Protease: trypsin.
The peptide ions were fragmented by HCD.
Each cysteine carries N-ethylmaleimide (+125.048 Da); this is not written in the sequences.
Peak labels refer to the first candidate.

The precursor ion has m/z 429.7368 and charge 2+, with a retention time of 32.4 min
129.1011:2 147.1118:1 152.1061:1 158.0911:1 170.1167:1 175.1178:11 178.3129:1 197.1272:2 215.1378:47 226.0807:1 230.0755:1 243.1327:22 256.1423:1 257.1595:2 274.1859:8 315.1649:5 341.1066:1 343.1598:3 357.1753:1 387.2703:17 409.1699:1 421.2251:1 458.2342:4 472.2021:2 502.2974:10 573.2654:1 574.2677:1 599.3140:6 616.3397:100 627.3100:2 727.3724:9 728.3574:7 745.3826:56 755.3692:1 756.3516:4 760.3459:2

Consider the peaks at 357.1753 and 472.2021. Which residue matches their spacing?
The observed gap, 115.0268, agrees with the residue mass of aspartate (D), 115.0269.

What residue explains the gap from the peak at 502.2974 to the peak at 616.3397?
Difference 114.0423, in line with asparagine (N) (residue mass 114.0429).

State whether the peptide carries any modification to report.
No, nothing to report.

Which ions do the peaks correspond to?
* 158.0911 = y1-NH3+
* 175.1178 = y1+
* 215.1378 = a2+
* 230.0755 = ND internal
* 243.1327 = b2+
* 257.1595 = y2-NH3+
* 274.1859 = y2+
* 343.1598 = NDL internal
* 357.1753 = b3+
* 387.2703 = y3+
* 421.2251 = precursor-NH3++
* 472.2021 = b4+
* 502.2974 = y4+
* 599.3140 = y5-NH3+
* 616.3397 = y5+
* 727.3724 = y6-H2O+
* 728.3574 = y6-NH3+
* 745.3826 = y6+

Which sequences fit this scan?
#1 LENDLVR (confident, 99%)

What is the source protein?
Protein CASP (Rt10032_c04g2001, A0A511KEZ4, Rhodotorula toruloides), residues 458 to 464 (not unique: other genes encoding it, 3).

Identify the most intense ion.
The signal at m/z 616.3397 is annotated y5+: the last 5 residues (NDLVR), charge 1+.

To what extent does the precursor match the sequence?
Since the calculated m/z is 429.7376, the error works out to -1.9 ppm.

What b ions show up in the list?
b2, b3 and b4.